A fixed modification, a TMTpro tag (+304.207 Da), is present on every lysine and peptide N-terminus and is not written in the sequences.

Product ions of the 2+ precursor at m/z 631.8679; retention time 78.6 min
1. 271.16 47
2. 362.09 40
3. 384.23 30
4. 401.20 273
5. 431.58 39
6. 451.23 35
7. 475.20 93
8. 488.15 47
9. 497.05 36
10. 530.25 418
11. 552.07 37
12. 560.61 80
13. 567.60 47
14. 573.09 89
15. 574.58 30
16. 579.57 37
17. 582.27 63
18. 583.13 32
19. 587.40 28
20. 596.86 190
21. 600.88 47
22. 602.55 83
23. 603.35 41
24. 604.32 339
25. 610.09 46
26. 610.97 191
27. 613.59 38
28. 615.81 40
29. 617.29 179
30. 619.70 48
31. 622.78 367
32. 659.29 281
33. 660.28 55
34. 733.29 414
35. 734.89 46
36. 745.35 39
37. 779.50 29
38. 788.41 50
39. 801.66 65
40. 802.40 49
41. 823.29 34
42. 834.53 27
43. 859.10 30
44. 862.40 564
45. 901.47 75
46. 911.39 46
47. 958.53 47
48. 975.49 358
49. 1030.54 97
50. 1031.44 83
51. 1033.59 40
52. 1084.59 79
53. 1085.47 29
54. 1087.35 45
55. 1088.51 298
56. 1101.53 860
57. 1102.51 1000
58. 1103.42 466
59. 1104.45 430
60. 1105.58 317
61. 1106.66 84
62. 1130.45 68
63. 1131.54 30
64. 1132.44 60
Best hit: GLEEELLR, 99%
Modifications: only the fixed ones; Error: +0.8 ppm; Intensity explained: 40%; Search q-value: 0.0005; From protein: Transcription elongation factor A protein 3 (Tcea3, P23881); Residues the ladder does not order: none
Identified fragments: b5 = 862.40, y4 = 530.25, b4 = 733.29, prec-H2O²⁺ = 622.78, b6 = 975.49, b3 = 604.32, b7 = 1088.51, y5 = 659.29, y3 = 401.20, b2 = 475.20, y7 = 901.47, y5 iso1 = 660.28, y6 = 788.41, y2-NH3 = 271.16, b1 = 362.09, y7²⁺ = 451.23, y3-NH3 = 384.23

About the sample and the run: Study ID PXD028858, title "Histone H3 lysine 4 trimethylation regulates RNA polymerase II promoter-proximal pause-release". The biological source of the sample is Mus musculus. Sample conditions: strain: E14 embryonic stem cells, DPY30-mAID; material: cells; extract: immunoprecipitate; mixed conditions: vehicle (DMSO) 0 h and auxin 8 h; anti-RNA polymerase II and IgG control pull-downs. The digesting enzyme was trypsin. Instrument: Orbitrap Fusion Lumos; fragmentation: CID. MS2 resolution: low (0.5 m/z tolerance).